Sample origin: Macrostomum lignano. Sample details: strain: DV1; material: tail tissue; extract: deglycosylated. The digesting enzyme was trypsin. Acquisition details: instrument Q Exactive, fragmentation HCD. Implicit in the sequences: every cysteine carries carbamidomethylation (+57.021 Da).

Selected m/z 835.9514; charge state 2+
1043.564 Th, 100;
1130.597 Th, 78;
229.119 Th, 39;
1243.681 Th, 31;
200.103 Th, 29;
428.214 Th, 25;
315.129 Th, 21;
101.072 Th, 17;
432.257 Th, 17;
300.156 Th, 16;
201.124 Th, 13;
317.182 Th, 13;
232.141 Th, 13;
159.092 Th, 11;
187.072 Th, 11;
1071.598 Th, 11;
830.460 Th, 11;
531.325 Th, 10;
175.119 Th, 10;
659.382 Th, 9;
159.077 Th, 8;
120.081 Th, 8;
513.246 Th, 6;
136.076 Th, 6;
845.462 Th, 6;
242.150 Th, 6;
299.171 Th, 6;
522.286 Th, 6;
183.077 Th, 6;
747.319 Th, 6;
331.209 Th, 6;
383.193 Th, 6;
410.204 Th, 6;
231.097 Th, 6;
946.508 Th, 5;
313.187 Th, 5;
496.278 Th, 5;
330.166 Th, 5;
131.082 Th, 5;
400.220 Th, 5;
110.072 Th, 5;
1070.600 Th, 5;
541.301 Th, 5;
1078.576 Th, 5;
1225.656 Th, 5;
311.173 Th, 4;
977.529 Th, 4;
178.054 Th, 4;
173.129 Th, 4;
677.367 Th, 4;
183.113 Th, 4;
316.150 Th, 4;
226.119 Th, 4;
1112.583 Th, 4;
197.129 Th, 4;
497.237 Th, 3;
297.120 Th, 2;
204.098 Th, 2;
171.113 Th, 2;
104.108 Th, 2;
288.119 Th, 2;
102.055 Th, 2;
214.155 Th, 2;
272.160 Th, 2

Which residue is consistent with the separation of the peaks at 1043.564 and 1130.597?
Measured gap 87.033 versus residue mass 87.032: a match to serine (S).

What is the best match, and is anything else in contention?
LDAQLSPTWQVTVGR (0.99)

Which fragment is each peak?
175.119 is y_1; 232.141 is y_2; 331.209 is y_3; 432.257 is y_4; 531.325 is y_5; 659.382 is y_6; 845.462 is y_7; 946.508 is y_8; 1043.564 is y_9; 522.286 is y_9 2+; 1130.597 is y_10; 1243.681 is y_11; 229.119 is b_2; 300.156 is b_3; 428.214 is b_4; 541.301 is b_5; 1112.583 is y_10-H2O; 677.367 is y_12-H2O 2+; 410.204 is b_4-H2O; 201.124 is a_2; 272.160 is a_3; 400.220 is a_4; 159.077 is internal DA-CO; 187.072 is internal DA; 200.103 is internal AQ; 214.155 is internal QL-CO; 242.150 is internal QL; 313.187 is internal AQL; 315.129 is internal DAQ; 513.246 is internal PTWQ; 101.072 is imm(Q); 159.092 is imm(W)